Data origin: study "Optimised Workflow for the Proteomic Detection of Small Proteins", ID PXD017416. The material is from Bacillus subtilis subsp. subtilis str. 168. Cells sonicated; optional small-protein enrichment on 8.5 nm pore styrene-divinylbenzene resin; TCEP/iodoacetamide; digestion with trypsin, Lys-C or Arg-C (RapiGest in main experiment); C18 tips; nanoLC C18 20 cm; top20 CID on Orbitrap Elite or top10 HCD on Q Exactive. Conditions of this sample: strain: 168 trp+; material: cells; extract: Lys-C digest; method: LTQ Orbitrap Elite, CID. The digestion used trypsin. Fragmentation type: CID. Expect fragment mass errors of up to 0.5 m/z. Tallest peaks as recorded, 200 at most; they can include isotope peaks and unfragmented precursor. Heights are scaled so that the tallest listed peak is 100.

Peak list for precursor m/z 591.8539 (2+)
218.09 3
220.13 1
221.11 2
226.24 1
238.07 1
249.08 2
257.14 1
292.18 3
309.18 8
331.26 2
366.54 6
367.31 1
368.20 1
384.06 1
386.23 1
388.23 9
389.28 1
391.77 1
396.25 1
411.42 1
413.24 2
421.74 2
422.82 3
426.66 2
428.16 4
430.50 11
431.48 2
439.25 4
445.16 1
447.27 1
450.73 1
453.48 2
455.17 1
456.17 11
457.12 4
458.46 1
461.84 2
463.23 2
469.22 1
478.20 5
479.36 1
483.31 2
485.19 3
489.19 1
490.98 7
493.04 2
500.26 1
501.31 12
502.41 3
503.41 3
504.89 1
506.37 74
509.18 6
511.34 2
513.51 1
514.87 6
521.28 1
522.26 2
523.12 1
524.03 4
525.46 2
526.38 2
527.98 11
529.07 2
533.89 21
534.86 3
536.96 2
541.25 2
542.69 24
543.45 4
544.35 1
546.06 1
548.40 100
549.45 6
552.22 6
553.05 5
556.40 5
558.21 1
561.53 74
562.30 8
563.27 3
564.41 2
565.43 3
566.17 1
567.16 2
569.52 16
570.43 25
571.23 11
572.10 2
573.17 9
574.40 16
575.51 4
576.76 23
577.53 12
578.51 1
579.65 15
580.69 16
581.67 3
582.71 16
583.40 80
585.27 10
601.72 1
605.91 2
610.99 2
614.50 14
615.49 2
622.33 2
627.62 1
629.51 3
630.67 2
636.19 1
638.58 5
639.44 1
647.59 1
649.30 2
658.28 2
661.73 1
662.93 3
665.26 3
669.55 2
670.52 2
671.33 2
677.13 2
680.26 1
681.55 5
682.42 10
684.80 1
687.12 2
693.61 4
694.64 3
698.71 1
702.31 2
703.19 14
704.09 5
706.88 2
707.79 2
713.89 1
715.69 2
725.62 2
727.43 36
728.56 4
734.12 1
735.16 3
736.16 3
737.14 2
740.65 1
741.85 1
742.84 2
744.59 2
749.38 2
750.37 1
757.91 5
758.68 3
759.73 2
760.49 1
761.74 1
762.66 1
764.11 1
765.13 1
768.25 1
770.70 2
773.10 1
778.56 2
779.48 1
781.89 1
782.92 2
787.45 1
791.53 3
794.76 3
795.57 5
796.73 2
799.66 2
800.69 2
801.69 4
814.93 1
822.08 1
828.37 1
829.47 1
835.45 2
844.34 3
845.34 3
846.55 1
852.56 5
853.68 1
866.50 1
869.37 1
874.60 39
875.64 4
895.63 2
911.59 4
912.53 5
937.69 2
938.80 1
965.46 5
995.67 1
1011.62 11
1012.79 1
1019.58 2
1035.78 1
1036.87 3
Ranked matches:
* [Carbamyl]-QHFLILGLAK (probable, 85%)
Modified residues: carbamylation on the N-terminus
Elemental formula: C56H91N15O13
Calculated monoisotopic mass: 1181.6921 Da
Matched intensity: 26%
Backbone bonds with an ion: 8 of 9
Taxon: Bacillus subtilis
Measured neutral mass: 1181.693 Da
Order not fixed by the main ion series: A9-K10
Peak identities: y(2) = 218.09; b(2)-NH3 = 292.18; b(2) = 309.18; y(4) = 388.23; y(4) iso1 = 389.28; a(3) = 428.16; b(3)-NH3 = 439.25; b(3) = 456.17; b(3) iso1 = 457.12; y(5) = 501.31; y(5) iso1 = 502.41; y(9) 2+ = 506.37; a(4) = 541.25; b(4)-NH3 = 552.22; parent-H2O 2+ = 582.71; y(6) = 614.50; y(6) iso1 = 615.49; b(5) = 682.42; y(7) = 727.43; y(7) iso1 = 728.56; b(7) = 852.56; b(7) iso1 = 853.68; y(8) = 874.60; y(8) iso1 = 875.64; b(8) = 965.46; y(9) = 1011.62; y(9) iso1 = 1012.79